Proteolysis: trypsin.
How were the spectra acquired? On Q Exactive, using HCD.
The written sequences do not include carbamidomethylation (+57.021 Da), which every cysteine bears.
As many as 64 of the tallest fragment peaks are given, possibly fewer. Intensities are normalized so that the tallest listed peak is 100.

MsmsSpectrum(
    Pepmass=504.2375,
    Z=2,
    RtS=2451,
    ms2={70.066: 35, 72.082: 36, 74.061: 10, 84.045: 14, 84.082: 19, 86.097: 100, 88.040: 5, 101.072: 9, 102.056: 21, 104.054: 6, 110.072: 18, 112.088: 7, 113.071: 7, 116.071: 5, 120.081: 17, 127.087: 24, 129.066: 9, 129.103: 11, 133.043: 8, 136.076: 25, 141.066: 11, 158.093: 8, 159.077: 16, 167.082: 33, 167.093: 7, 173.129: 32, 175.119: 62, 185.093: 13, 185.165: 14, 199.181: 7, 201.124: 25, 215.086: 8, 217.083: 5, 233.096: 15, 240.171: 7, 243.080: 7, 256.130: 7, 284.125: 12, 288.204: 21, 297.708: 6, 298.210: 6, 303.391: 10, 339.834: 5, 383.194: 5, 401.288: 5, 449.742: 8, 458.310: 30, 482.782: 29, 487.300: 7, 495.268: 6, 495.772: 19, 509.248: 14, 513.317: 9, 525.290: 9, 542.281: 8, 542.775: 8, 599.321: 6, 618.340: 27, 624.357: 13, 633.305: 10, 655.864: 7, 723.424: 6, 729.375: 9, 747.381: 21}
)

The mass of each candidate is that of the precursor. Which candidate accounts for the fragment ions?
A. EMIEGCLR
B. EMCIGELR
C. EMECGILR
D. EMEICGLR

Candidate C. Matches (b and y ions) = 3 for A, 3 for B, 6 for C and 4 for D.

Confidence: 99%
Peak identities: 175.119 (y(1)), 288.204 (y(2)), 401.288 (y(3)), 458.310 (y(4)), 618.340 (y(5)), 747.381 (y(6)), 158.093 (y(1)-NH3), 729.375 (y(6)-H2O), 243.080 (b(2)-H2O), 102.056 (a(1)), 233.096 (a(2)), 84.045 (imm. E-H2O), 86.097 (imm. L/I), 104.054 (imm. M), 112.088 (imm. R-NH3), 133.043 (imm. C(cam))